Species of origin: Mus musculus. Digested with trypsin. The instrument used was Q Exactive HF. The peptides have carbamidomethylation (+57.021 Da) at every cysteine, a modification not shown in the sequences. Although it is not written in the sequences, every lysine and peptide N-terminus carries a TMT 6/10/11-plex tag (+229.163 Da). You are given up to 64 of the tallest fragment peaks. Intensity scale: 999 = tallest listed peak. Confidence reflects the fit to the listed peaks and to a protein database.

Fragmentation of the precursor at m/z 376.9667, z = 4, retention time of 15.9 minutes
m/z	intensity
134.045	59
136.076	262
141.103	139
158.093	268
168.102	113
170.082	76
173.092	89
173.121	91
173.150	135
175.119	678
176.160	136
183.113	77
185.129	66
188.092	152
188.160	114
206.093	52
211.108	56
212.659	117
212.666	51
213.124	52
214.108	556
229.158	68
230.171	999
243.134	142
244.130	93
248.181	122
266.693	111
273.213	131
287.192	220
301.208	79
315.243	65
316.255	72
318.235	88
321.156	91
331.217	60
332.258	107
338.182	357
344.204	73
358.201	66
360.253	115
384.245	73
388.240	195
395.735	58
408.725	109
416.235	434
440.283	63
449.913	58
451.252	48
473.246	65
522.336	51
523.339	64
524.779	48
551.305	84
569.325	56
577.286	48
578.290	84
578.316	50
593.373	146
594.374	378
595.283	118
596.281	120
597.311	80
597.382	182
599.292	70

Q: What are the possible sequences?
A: AREEEEKR
How sure: very strong, 99%

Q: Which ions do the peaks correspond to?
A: {"y1+": 175.119, "y2++": 266.693, "y3++": 331.217, "y4++": 395.735, "y6++": 524.779, "b1+": 301.208, "b2++": 229.158, "b4++": 358.201, "y1-NH3+": 158.093, "y5-H2O++": 451.252, "b2-NH3+": 440.283, "b3-NH3+": 569.325, "a1+": 273.213, "cleaved tag": 230.171}

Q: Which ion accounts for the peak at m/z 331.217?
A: m/z 331.217: y3++, the last 3 residues (EKR), charge 2+.